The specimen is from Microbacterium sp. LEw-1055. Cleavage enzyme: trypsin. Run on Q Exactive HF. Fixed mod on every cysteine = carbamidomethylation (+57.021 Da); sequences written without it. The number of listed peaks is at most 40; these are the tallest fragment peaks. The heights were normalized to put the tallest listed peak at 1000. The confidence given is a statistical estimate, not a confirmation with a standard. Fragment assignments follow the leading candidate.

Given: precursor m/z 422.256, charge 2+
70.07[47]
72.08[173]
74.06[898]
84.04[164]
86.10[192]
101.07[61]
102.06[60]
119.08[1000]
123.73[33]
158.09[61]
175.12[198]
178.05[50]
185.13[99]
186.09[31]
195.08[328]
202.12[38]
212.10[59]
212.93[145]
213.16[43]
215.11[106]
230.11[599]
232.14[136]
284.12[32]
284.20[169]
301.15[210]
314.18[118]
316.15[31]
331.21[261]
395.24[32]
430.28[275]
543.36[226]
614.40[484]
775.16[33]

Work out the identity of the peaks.
175.12 y_1; 232.14 y_2; 331.21 y_3; 430.28 y_4; 543.36 y_5; 614.40 y_6; 230.11 b_2; 301.15 b_3; 158.09 y_1-NH3; 215.11 y_2-NH3; 314.18 y_3-NH3; 212.10 b_2-H2O; 284.12 b_3-NH3; 74.06 a_1; 202.12 a_2; 185.13 AL internal; 213.16 LV internal; 284.20 ALV internal; 72.08 immonium V; 84.04 immonium Q-NH3; 86.10 immonium L/I; 101.07 immonium Q

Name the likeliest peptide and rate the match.
  TQALVVGR (almost certain, 99%)